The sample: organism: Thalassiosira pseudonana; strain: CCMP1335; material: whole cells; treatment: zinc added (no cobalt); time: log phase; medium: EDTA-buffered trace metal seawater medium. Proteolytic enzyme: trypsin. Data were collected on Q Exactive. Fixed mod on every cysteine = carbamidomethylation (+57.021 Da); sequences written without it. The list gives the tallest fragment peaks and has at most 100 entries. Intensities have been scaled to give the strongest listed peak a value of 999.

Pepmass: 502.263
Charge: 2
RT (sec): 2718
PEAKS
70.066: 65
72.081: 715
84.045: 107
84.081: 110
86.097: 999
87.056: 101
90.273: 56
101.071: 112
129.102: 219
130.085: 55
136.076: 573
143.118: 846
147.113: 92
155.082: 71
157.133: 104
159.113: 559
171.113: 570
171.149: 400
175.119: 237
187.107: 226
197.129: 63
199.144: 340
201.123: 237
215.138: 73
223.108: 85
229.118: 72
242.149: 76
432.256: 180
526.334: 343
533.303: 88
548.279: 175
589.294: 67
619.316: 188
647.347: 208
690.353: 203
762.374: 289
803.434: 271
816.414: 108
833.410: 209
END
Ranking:
#1 GLADNTSVAR | very strong
Modifications: none
Bonds covered: 6 of 9
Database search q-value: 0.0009
Observed mass: 1002.511 Da
Peak assignments:
y1: 175.119
y4: 432.256
y5: 533.303
y6: 647.347
y7: 762.374
y8: 833.410
b2: 171.113
b3: 242.149
a2: 143.118
internal-SV-28: 159.113
internal-SV: 187.107
imm(V): 72.081
imm(L/I): 86.097
imm(N): 87.056